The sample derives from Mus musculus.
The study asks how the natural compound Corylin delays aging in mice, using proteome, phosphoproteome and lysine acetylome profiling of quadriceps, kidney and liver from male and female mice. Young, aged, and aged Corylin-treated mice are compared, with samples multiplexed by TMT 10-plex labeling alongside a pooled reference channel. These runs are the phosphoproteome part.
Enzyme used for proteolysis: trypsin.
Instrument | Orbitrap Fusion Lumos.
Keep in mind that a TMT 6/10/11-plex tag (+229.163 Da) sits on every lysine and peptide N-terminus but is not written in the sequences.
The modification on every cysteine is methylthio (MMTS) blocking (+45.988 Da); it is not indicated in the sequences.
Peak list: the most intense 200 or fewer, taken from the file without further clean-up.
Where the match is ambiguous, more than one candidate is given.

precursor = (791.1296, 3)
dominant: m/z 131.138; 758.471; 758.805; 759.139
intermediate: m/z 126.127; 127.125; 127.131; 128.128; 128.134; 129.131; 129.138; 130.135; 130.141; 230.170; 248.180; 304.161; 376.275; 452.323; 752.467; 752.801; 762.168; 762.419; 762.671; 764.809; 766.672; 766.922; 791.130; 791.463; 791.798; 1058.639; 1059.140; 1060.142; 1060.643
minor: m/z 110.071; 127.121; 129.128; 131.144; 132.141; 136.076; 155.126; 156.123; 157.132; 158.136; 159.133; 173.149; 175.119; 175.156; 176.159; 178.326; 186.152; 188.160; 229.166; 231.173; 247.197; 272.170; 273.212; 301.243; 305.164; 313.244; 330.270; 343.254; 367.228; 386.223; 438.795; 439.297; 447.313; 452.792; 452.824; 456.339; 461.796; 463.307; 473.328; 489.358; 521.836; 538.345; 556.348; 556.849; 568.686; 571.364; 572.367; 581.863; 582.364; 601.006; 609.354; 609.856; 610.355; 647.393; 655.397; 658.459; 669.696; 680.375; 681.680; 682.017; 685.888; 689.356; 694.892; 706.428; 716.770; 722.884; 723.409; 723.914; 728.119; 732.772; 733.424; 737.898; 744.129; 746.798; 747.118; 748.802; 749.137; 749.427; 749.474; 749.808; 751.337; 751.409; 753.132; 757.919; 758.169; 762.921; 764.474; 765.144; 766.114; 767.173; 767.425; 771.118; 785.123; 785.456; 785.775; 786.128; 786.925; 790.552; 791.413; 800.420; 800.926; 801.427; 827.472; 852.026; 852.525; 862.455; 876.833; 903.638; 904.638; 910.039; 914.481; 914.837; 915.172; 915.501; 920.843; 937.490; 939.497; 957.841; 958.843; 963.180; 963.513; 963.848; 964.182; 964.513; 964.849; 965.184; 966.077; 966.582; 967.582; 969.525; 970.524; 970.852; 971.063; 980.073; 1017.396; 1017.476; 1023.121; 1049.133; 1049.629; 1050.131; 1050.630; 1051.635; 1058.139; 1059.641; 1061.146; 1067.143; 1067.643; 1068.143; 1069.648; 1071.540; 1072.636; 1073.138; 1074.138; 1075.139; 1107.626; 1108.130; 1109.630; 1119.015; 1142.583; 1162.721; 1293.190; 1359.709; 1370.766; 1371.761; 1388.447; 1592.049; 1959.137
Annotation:
  126.127 tag reporter
  127.121 tag reporter
  127.125 tag reporter
  127.131 tag reporter
  128.128 tag reporter
  128.134 tag reporter
  129.128 tag reporter
  129.131 tag reporter
  129.138 tag reporter
  130.135 tag reporter
  130.141 tag reporter
  131.138 tag reporter
  131.144 tag reporter
  132.141 tag reporter M+1
  230.170 whole tag
  231.173 whole tag M+1
  343.254 b1
  376.275 y1
  452.323 y4(2+)
  452.824 y4(2+) M+1
  456.339 b2
  521.836 b5(2+)
  538.345 y6(2+)
  556.348 b6-H3PO4(2+)
  571.364 b3
  572.367 b3 M+1
  581.863 y7(2+)
  582.364 y7(2+) M+1
  685.888 b9-H3PO4(2+)
  758.471 p-H3PO4(3+)
  785.123 p-H2O(3+)
  785.456 p-NH3(3+)
  791.130 p(3+)
  791.463 p(3+) M+1
  791.798 p(3+) M+2
  852.026 y10-H3PO4(2+)
  852.525 y10-H3PO4(2+) M+1
  903.638 y4
  904.638 y4 M+1
  966.077 y12-H3PO4(2+)
  966.582 y12-H3PO4(2+) M+1
  1162.721 y7
  1370.766 b9-H3PO4
  1371.761 b9-H3PO4 M+1
Best match: LLDKNS[Phospho]SGDIGKK, 0.98
Chemical formula: C90[13C]16H184N21[15N]4O32P
Mass error: -1.1 ppm
Share of listed intensity explained: 40%
Source protein: SPARC-related modular calcium-binding protein 2 (Smoc2, Q8CD91)